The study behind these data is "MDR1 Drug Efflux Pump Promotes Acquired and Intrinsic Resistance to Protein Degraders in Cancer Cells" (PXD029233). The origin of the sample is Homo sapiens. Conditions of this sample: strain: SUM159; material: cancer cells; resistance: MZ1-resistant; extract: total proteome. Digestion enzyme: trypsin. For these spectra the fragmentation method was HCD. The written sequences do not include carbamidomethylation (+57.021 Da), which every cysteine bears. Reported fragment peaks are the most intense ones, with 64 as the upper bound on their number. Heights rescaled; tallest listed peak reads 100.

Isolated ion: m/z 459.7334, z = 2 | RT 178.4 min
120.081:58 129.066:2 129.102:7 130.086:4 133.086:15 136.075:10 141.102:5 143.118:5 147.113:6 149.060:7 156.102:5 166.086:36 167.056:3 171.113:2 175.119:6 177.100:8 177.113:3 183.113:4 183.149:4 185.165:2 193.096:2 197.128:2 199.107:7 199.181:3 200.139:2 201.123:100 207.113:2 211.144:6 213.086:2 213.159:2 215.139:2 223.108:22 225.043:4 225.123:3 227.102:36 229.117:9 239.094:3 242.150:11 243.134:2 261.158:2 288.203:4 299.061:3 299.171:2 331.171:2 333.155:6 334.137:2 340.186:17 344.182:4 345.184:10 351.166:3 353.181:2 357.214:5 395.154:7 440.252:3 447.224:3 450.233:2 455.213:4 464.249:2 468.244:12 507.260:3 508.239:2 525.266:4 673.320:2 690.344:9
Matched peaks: y1 = 166.086; y2 = 223.108; y3 = 351.166; y4 = 464.249; y6 = 690.344; b2 = 229.117; b4 = 455.213; y3-H2O = 333.155; y3-NH3 = 334.137; y4-NH3 = 447.224; y6-NH3 = 673.320; a2 = 201.123; int IP-CO = 183.149; int PE-CO = 199.107; int IP = 211.144; int EL-CO = 215.139; int EL-H2O = 225.123; int PE = 227.102; int LQ = 242.150; int EL = 243.134; int LQG = 299.171; int IPE = 340.186; int PELQ = 468.244; int PELQG = 525.266; imm. F = 120.081
Sequences that fit:
* DIPELQGF (high, 99%)
Elemental formula: C42H63N9O14
Matched intensity: 69%
Bond coverage: 5 of 7
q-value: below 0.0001
Precursor neutral mass: 917.452 Da
Order taken from the database: D1-I2, P3-E4